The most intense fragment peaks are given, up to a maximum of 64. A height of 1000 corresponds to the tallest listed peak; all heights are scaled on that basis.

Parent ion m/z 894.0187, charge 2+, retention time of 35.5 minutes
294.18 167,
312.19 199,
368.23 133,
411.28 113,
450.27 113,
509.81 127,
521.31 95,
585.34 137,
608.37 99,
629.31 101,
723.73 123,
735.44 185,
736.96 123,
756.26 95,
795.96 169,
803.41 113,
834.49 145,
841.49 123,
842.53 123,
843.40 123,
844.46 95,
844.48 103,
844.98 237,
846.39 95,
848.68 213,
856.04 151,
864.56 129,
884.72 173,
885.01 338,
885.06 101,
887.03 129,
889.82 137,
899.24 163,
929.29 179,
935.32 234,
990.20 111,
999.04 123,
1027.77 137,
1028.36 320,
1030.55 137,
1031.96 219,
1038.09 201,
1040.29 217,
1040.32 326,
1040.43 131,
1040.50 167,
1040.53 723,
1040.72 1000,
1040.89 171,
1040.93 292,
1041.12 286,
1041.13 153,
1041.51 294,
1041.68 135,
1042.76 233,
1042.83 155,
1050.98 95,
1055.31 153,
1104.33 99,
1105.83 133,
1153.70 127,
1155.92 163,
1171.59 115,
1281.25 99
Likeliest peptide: VPPVQVSPLIKFGRYS (prob. 0.90)
Mods: none
Elemental formula: C85H135N21O21
Precursor error: +4.9 ppm
Share of listed intensity explained: 9%
Bond coverage: 6 of 15
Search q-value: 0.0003
Protein match: ATP synthase F(0) complex subunit e, mitochondrial (Atp5me, Q06185)
Location: 2-17
Protein's organism: Mus musculus
Precursor neutral mass: 1786.023 Da
Order not fixed by the main ion series: V4-Q5, V6-K11, F12-Y15
Interpreted peaks: b3 = 294.18; b5 = 521.31; y5 = 629.31; y14++ = 795.96; b15++ = 841.49; y15++ = 844.48; precursor-H2O++ = 885.01

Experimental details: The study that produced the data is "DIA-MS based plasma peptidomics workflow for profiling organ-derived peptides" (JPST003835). Taxonomy: Mus musculus. Peptides analyzed as is, no protease digest. These spectra were measured on timsTOF HT.